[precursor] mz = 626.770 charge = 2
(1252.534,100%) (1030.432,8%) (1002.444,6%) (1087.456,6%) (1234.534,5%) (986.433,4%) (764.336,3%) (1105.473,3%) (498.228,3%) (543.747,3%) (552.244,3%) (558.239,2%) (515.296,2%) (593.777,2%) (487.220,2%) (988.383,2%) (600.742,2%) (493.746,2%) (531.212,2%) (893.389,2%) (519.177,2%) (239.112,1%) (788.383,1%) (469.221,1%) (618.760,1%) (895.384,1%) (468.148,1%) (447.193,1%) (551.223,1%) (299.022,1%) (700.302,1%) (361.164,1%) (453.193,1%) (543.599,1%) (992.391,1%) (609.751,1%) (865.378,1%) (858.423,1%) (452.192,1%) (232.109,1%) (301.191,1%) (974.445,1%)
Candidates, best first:
- HEERPDEHGF (prob. 0.99)
Modified residues: none
Molecular formula: C53H73N17O19
Theoretical neutral mass: 1251.5269 Da
Share of listed intensity explained: 73%
Bonds covered: 7 of 9
From protein: Heat shock protein beta-6 (HSPB6, O14558)
Location: 103-112
Taxon: Homo sapiens
Precursor neutral mass: 1251.525 Da
Specificity: one end was not made by the enzyme
Identified fragments:
- 1252.534: precursor
- 1030.432: b8
- 1002.444: a8
- 1087.456: b9
- 986.433: y8
- 764.336: b6
- 552.244: b4
- 558.239: y9++
- 893.389: b7
- 239.112: a2
- 447.193: b7++
- 865.378: a7

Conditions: Sample organism: Homo sapiens. Digested with trypsin. Instrument of acquisition: timsTOF Pro. Processing: isotope clusters collapsed and converted to charge 1; other peaks left as measured.